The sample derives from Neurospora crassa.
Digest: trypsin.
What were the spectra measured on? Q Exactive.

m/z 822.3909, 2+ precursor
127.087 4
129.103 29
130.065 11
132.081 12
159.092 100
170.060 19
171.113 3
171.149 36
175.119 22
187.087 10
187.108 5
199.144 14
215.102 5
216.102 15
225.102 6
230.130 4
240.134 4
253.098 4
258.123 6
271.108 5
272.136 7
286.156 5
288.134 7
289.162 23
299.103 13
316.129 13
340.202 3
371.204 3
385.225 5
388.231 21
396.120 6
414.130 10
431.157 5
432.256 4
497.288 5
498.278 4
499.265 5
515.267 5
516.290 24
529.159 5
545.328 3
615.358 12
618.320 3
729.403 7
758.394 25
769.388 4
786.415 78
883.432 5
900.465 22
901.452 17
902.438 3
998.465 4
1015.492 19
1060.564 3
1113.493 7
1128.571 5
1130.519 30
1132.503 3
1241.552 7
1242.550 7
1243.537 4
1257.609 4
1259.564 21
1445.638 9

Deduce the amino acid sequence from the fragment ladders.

The precursor, m/z 822.3909 with charge state 2+, has neutral mass 1642.767 Da.

y series read C-terminus first; origin at water plus a proton (19.018):
y1 175.119: +156.101 = R
y2 289.162: +114.043 = N
y3 388.231: +99.069 = V
y4 516.290: +128.059 = Q
y5 615.358: +99.068 = V
y6 729.403: +114.045 = N
y7 786.415: +57.012 = G
y8 900.465: +114.050 = N
y9 1015.492: +115.027 = D
y10 1130.519: +115.027 = D
y11 1259.564: +129.045 = E
y12 1445.638: +186.074 = W
Interval from the last y ion to the full peptide (MH+): 198.14 = a mass that would fit V + V

For the b series, read from the N-terminus and start from a proton (1.007):
b2 199.144: +198.137 = a mass that would fit V + V
b3 385.225: +186.081 = W

Partial sequence: [198.137]WEDDNGNVQVNR.

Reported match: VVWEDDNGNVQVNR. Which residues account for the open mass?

The gap of 198.137 is VV, calculated 198.137.
Whole peptide: calculated 1642.770 Da, measured 1642.767.

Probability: 0.99
Marked peaks: [(175.119, "y1"), (289.162, "y2"), (388.231, "y3"), (516.290, "y4"), (615.358, "y5"), (729.403, "y6"), (786.415, "y7"), (900.465, "y8"), (1015.492, "y9"), (1130.519, "y10"), (1259.564, "y11"), (1445.638, "y12"), (199.144, "b2"), (385.225, "b3"), (272.136, "y2-17"), (371.204, "y3-17"), (498.278, "y4-18"), (499.265, "y4-17"), (769.388, "y7-17"), (883.432, "y8-17"), (998.465, "y9-17"), (1113.493, "y10-17"), (1241.552, "y11-18"), (171.149, "a2"), (286.156, "internal VW"), (288.134, "internal WE-28"), (316.129, "internal WE"), (431.157, "internal WED"), (159.092, "W immonium"), (1242.550, "y11-18 isotope")]